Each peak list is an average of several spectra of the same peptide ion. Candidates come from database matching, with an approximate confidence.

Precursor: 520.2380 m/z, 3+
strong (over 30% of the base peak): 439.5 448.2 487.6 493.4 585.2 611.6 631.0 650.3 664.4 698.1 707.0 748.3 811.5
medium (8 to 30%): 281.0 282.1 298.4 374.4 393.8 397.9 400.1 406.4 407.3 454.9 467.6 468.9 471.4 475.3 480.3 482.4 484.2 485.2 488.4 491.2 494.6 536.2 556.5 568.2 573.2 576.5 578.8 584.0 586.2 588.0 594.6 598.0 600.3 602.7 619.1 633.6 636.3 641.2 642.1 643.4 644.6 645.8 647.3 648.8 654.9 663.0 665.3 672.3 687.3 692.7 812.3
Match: HFGENYM[Oxidation]QEFLK
Reliability: 0.99
Modified residues: oxidation on M7 | Molecular formula: C71H99N17O21S | Calculated mass: 1557.6922 Da | Share of listed intensity explained: 35% | Bonds covered: 6 of 11
Fragment annotation: y(4) 536.2 | y(5) 664.4 | y(6) 811.5 | y(6)^2+ 406.4 | y(7)^2+ 487.6 | b(5) 585.2 | b(6) 748.3 | b(7)^2+ 448.2 | b(10)^2+ 650.3 | b(11)^2+ 707.0 | b(5) 13C 586.2 | y(5) 13C 665.3

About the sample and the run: Species of origin: Schizosaccharomyces pombe. Ion dissociation was performed by CID. Low-resolution MS/MS; allow 0.5 m/z on fragment masses.